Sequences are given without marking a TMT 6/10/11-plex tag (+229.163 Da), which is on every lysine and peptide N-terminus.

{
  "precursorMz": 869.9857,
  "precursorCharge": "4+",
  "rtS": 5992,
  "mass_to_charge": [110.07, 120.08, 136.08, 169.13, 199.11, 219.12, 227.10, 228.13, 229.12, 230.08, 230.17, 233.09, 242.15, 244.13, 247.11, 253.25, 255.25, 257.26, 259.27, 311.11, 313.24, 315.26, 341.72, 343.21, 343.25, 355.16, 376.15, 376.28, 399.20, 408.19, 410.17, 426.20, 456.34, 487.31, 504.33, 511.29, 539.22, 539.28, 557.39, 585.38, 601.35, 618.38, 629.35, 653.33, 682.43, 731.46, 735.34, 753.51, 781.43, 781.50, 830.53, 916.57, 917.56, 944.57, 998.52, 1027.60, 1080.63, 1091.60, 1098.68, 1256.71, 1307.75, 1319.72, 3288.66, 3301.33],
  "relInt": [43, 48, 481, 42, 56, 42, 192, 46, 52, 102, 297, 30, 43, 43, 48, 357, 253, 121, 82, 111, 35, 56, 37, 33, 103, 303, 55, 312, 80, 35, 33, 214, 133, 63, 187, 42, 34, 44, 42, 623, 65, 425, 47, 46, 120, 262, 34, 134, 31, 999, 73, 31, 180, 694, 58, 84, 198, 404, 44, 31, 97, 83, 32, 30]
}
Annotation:
376.28,y1 +K
504.33,y2 +Q
618.38,y3 +N
731.46,y4 +L
830.53,y5 +V
917.56,y6 +S
1080.63,y7 +Y
1307.75,y10 +GGI
343.25,b1 +L
456.34,b2 +L
585.38,b3 +E
682.43,b4 +P
781.50,b5 +V
944.57,b6 +Y
1091.60,b7 +M(ox)
1319.72,b9 +VE
487.31,y2-NH3
601.35,y3-NH3
1027.60,b7-CH4SO
315.26,a1
557.39,a3
753.51,a5
916.57,a6
199.11,int EP-CO
219.12,int M(ox)V-CO
227.10,int EP
228.13,int LN
229.12,int VE
242.15,int IQ
247.11,int M(ox)V
311.11,int YM(ox)
355.16,int PEQ
376.15,int M(ox)VE
410.17,int VYM(ox)
426.20,int QAPE
539.22,int YM(ox)VE
539.28,int PEQAL
735.34,int PVYM(ox)VE
136.08,immonium Y
230.17,intact tag
Sequence: LLEPVYM(ox)VEIQAPEQALGGIYSVLNQK [0.99]
Modified residues: oxidation on M7
Molecular formula: C153[13C]8H260N34[15N]2O46S
Precursor error: +2.7 ppm
Backbone bonds with an ion: 16 of 26
Measured neutral mass: 3475.914 Da
Order not fixed by the main ion series: V8-E9, I10-L17, G18-I20

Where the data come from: The sample originates from Lathyrus oleraceus subsp. oleraceus. Experimental condition: material: seed protein isolate. The proteins were cleaved with trypsin. The instrument was Q Exactive.